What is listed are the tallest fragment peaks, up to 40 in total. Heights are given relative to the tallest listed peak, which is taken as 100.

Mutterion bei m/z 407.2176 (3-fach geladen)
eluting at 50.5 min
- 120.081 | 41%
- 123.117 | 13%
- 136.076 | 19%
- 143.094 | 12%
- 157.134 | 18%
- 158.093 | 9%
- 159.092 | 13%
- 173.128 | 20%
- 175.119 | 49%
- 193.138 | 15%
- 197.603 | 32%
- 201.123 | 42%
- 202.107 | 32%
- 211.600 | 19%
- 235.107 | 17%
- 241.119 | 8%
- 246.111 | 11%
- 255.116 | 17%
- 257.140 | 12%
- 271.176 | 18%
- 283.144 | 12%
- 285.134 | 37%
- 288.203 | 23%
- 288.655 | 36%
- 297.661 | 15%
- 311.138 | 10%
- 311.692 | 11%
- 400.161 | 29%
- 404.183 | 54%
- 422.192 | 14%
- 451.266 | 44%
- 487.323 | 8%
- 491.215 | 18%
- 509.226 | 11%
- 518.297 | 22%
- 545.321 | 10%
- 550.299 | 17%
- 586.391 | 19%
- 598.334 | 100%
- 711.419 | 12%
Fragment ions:
175.12: y1
288.20: y2
451.27: y3
598.33: y4
711.42: y5
285.13: b2
422.19: b3
211.60: b3^2+
509.23: b4
255.12: b4^2+
158.09: y1-NH3
271.18: y2-NH3
404.18: b3-H2O
491.22: b4-H2O
246.11: b4-H2O^2+
257.14: a2
173.13: internal SI-CO
201.12: internal SI
283.14: internal FY-CO
311.14: internal FY
120.08: imm F
136.08: imm Y
Peptide call: HFHSIFYLR (99%)
PTMs: none
Elemental formula: C60H82N16O12
Calculated monoisotopic mass: 1218.6298 Da
Precursor error: +0.9 ppm
Matched intensity: 64%
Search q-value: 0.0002

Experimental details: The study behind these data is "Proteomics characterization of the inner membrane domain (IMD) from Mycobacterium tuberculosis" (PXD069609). This sample is of Mycobacterium tuberculosis TBR27 origin. Experimental condition: material: inner membrane domain fraction; medium: Middlebrook 7H9 with OADC. Peptides were generated by digestion with trypsin. Acquisition was done on Q Exactive.